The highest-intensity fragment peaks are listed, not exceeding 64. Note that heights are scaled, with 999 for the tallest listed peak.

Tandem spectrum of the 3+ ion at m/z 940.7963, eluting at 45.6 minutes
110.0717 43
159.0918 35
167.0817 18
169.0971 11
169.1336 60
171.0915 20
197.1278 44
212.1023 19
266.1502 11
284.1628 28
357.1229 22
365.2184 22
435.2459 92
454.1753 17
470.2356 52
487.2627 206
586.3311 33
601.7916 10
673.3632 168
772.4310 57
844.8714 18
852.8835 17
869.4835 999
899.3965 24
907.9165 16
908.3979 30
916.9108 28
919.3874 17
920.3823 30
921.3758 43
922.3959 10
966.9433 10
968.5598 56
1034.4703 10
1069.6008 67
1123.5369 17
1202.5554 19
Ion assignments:
| m/z | ion |
|---|---|
| 110.0717 | immonium H |
| 159.0918 | immonium W |
| 169.1336 | int VP-CO |
| 197.1278 | int VP |
| 212.1023 | int PGG |
| 266.1502 | int PVS-H2O |
| 284.1628 | int PVS |
| 435.2459 | y9^2+ |
| 470.2356 | y5-NH3 |
| 487.2627 | y5 |
| 586.3311 | y6 |
| 673.3632 | y7 |
| 772.4310 | y8 |
| 869.4835 | y9 |
| 968.5598 | y10 |
| 1069.6008 | y11 |
Match: (ac)-C(cam)AWQTSNNTLHPLWTVPVSVPGGTR, probability 90%
Error: -5.1 ppm | Matched intensity: 83% | Bond coverage: 7 of 24 | Source protein: Carbonic anhydrase 5A, mitochondrial (CA5A, P35218) | Residues the ladder does not order: C1-W14, P21-R25

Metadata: The origin of the sample is Homo sapiens. Fragmented by HCD.